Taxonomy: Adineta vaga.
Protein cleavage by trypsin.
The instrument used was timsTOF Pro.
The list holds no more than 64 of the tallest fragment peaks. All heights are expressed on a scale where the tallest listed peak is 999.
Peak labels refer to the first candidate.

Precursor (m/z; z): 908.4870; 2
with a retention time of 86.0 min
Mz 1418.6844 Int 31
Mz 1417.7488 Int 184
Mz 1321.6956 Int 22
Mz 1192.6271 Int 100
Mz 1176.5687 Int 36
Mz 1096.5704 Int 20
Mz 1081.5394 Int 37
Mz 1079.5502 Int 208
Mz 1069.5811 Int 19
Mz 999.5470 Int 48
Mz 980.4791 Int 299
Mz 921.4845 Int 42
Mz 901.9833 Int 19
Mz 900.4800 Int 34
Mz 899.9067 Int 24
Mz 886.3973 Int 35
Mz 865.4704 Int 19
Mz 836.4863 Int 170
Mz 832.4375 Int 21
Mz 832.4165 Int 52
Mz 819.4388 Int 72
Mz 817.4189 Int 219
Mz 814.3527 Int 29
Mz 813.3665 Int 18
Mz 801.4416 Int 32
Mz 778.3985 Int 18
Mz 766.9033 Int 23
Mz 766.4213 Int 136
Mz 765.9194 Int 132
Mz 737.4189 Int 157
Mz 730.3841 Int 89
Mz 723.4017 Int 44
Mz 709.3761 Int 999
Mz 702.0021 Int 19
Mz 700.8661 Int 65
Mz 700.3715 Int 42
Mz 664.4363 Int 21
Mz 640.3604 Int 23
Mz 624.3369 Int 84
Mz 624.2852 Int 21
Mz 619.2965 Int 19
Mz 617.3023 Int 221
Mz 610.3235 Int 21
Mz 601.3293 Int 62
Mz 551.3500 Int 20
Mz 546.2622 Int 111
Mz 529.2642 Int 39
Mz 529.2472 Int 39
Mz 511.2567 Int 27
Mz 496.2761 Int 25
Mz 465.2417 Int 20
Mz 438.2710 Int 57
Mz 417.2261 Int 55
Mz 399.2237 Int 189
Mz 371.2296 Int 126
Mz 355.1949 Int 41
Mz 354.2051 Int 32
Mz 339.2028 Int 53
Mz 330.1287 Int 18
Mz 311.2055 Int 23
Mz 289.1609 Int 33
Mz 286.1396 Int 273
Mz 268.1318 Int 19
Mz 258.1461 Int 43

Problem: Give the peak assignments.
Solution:
ion	m/z
y2	289.1609
y3	417.2261
y4	546.2622
y5	617.3023
y6	730.3841
y7	817.4189
y8	980.4791
y9	1079.5502
y10	1192.6271
y12	1417.7488
y12++	709.3761
y13++	765.9194
b3	286.1396
b4	399.2237
b5	496.2761
b6	624.3369
b7	737.4189
b8	836.4863
b9	999.5470
y12-H2O++	700.3715
y12-NH3++	700.8661
b3-H2O	268.1318
a3	258.1461
a4	371.2296
int. LPQ	339.2028
int. PQLV	438.2710
y13++ isotope	766.4213

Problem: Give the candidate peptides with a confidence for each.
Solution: GDILPQLVYSLAEQNR
How sure: 99%
Competing matches: none in contention

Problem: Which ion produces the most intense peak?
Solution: m/z: 709.3761 | Ion: y12++ | Description: the last 12 residues (PQLVYSLAEQNR), charge 2+